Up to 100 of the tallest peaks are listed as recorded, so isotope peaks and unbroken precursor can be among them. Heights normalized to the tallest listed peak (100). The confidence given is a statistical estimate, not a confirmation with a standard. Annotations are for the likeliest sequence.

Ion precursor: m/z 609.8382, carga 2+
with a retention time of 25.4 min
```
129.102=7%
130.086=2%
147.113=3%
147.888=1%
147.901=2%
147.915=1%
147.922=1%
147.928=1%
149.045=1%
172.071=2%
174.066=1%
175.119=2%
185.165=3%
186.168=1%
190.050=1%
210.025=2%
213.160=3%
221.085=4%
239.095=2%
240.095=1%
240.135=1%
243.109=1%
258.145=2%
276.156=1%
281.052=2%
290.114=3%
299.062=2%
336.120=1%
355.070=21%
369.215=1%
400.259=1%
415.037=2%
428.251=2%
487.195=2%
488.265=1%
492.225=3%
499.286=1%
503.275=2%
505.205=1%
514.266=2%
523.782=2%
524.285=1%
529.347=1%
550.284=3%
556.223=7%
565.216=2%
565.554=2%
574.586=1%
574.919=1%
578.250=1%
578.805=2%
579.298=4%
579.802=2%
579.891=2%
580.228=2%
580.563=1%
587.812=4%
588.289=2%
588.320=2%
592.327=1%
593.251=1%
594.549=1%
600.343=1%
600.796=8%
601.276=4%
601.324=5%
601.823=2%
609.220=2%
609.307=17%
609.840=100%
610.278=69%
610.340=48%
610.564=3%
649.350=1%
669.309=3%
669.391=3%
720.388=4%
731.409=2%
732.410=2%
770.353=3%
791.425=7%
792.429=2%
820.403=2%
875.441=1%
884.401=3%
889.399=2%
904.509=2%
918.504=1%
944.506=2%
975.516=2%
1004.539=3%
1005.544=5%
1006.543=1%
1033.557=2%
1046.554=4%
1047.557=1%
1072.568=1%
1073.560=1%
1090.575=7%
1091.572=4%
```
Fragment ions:
* 147.113 = y1 +K
* 550.284 = y5
* 649.350 = y6 +V
* 720.388 = y7 +A
* 791.425 = y8 +A
* 904.509 = y9 +I
* 1033.557 = y10 +E
* 1090.575 = y11 +G
* 428.251 = b4
* 499.286 = b5 +A
* 669.391 = b7 +AV
* 944.506 = b10 +SST
* 1072.568 = b11 +Q
* 129.102 = y1-H2O
* 130.086 = y1-NH3
* 258.145 = y2-NH3
* 400.259 = a4
* 601.324 = precursor-NH3++
* 609.840 = precursor++
* 601.823 = precursor-NH3++ 13C
* 610.340 = precursor++ 13C
* 792.429 = y8 13C
* 1091.572 = y11 13C
Likeliest peptide: KGEIAAVSSTQK (secure)
Monoisotopic mass: 1217.6616 Da | Intensity explained: 45% | Bonds covered: 9 of 11 | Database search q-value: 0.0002 | Source protein: Fructose-1,6-bisphosphate aldolase/phosphatase (fbp, A0A916NZ79) | Location: 208-219 | Neutral mass: 1217.662 Da

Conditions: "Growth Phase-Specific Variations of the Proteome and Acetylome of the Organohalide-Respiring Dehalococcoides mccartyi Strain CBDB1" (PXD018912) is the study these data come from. The sample derives from Dehalococcoides mccartyi CBDB1. Sample conditions: strain: CBDB1; material: cells; medium: carbonate-buffered synthetic medium with acetate, hydrogen and 1,2,3-trichlorobenzene. Digestion enzyme: trypsin.